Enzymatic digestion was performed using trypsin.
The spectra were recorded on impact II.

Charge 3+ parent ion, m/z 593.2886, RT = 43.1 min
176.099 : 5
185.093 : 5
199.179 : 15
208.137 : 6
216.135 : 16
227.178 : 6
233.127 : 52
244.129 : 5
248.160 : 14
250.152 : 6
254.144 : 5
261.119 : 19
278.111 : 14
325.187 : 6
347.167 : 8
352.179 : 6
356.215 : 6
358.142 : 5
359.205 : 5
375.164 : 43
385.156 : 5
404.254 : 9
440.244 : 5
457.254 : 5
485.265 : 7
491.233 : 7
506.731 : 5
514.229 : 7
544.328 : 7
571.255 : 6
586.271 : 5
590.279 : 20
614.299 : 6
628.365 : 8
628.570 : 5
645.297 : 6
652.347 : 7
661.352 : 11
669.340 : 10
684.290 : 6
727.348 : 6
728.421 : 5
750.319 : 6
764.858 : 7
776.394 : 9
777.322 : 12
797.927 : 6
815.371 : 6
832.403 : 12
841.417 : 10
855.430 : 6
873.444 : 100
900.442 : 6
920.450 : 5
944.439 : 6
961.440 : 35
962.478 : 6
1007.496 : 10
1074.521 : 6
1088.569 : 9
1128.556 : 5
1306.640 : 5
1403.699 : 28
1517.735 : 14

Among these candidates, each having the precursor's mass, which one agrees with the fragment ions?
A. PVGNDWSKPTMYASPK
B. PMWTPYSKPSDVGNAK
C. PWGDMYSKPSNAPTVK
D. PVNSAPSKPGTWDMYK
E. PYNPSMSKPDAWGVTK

E, i.e. PYNPSMSKPDAWGVTK.

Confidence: confident
Peak identities: 248.160 y2; 404.254 y4; 776.394 y7; 873.444 y8; 1088.569 y10; 1306.640 y12; 1403.699 y13; 1517.735 y14; 261.119 b2; 375.164 b3; 777.322 b7; 855.430 y8-18; 832.403 y15-17(2+); 358.142 b3-17; 233.127 a2; 347.167 a3; 185.093 internal-PS; 216.135 internal-SK; 278.111 internal-YN